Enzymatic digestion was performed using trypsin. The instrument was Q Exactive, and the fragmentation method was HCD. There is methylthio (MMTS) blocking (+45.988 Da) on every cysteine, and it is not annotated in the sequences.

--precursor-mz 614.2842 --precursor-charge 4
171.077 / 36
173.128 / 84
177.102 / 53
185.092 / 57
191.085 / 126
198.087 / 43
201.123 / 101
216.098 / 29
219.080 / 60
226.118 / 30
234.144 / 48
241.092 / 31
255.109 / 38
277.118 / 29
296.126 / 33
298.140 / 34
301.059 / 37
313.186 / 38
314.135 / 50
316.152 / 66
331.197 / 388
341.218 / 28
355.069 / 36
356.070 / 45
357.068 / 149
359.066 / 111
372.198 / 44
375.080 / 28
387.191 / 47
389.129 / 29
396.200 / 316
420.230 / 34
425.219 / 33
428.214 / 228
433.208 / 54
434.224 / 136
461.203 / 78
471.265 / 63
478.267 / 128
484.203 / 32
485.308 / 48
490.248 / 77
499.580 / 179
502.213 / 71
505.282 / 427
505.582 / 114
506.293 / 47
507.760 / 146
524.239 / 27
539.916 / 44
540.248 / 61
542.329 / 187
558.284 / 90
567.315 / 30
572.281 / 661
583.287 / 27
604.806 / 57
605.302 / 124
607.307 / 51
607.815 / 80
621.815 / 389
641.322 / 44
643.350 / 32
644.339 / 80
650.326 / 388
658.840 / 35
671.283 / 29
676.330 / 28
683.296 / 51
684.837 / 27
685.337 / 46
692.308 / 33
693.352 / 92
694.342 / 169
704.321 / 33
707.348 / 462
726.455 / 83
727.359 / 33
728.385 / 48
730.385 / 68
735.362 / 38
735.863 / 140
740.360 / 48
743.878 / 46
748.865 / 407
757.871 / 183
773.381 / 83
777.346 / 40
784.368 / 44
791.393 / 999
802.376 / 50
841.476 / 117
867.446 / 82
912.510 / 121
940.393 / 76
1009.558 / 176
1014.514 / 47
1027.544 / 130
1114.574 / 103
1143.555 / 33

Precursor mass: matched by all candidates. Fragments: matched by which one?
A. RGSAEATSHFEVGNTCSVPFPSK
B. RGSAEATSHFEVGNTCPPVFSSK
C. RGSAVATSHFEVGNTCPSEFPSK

C
Matched b and y ions stand at 6 for A, 4 for B and 23 for C.

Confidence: 99%
Matched peaks:
791.393  y7
572.281  b11²⁺
707.348  b14²⁺
748.865  b15-H2O²⁺
621.815  b12²⁺
331.197  y3
650.326  b13²⁺
396.200  y7²⁺
757.871  b15²⁺
694.342  y6
507.760  b10²⁺
434.224  b9²⁺
478.267  y4
505.582  b15³⁺
773.381  y7-H2O
867.446  b9
461.203  internal-PSEF
940.393  y8
730.385  b8
471.265  b5
185.092  internal-PS
433.208  internal-FEVG
607.307  y5
314.135  internal-PSE
234.144  y2
1014.514  b10
387.191  y7-H2O²⁺
372.198  b4
641.322  b13-H2O²⁺
198.087  internal-NT-H2O
313.186  y3-H2O
425.219  b9-H2O²⁺
296.126  internal-PSE-H2O
1143.555  b11
643.350  b7
277.118  internal-FE
216.098  internal-NT
676.330  y6-H2O